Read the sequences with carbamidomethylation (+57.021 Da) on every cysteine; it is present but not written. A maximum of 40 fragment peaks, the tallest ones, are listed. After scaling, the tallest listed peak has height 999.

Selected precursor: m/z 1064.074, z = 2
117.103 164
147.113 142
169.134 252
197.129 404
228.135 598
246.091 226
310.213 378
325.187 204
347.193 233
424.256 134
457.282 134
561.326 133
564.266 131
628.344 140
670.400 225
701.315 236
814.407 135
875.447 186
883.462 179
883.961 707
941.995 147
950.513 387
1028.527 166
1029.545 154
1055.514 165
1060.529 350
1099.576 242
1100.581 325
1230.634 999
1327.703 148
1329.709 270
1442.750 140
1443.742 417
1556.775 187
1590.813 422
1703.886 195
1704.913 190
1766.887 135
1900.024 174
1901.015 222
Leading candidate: VQPVLFNVGINEQQTLAEK (secure)
PTMs: none | Molecular formula: C95H155N25O30 | Theoretical neutral mass: 2126.1372 Da | Share of listed intensity explained: 60% | Backbone bonds with an ion: 11 of 18 | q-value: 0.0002 | Observed mass: 2126.133 Da
Identified fragments:
ion	m/z
y1	147.113
internal PV-CO	169.134
internal PV	197.129
b2	228.135
internal PVL	310.213
b3	325.187
y3	347.193
b4	424.256
internal PVLF	457.282
y5	561.326
y17-NH3²⁺	941.995
y17²⁺	950.513
y9	1060.529
y11	1230.634
y12	1329.709
y13	1443.742
y14	1590.813
y15	1703.886
y17	1900.024
y17 M+1	1901.015

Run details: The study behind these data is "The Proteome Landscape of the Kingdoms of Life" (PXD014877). Experimental condition: organism: Gallus gallus; fraction: high-pH fraction 7. Proteolytic enzyme: trypsin. Instrument: Q Exactive; fragmentation: HCD.